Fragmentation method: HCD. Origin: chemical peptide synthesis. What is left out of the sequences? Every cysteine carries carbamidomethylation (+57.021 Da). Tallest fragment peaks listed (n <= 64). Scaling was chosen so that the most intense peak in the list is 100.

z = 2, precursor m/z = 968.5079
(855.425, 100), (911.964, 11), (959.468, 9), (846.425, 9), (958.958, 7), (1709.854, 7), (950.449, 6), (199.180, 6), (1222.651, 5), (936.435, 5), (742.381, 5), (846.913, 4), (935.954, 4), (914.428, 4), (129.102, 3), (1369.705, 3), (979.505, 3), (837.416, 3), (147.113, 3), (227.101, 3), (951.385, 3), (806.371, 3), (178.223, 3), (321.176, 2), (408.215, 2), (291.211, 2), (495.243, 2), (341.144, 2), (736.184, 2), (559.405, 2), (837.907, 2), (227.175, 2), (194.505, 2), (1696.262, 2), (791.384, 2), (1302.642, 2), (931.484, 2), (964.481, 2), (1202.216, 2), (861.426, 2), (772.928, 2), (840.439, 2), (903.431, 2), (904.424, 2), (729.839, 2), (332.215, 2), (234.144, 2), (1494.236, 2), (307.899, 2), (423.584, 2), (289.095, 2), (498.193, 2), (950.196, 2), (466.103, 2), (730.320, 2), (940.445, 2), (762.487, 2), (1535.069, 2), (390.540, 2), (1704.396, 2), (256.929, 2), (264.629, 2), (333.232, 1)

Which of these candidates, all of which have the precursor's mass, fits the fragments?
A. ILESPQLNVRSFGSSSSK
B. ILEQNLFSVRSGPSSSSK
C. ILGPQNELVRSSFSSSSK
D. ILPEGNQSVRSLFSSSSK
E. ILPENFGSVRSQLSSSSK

E - ILPENFGSVRSQLSSSSK. Matched b and y ions: 9 for A, 9 for B, 9 for C, 10 for D and 13 for E.

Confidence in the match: 99%
Ion assignments:
m/z 129.102: y1-H2O
m/z 147.113: y1
m/z 199.180: a2
m/z 227.101: PE internal
m/z 227.175: b2
m/z 234.144: y2
m/z 321.176: y3
m/z 341.144: PEN internal
m/z 408.215: y4
m/z 495.243: y5
m/z 742.381: y14++
m/z 840.439: b8-H2O
m/z 846.425: y16-H2O++
m/z 846.913: y16-NH3++
m/z 855.425: y16++
m/z 911.964: y17++
m/z 979.505: y9
m/z 1222.651: y12
m/z 1369.705: y13
m/z 1709.854: y16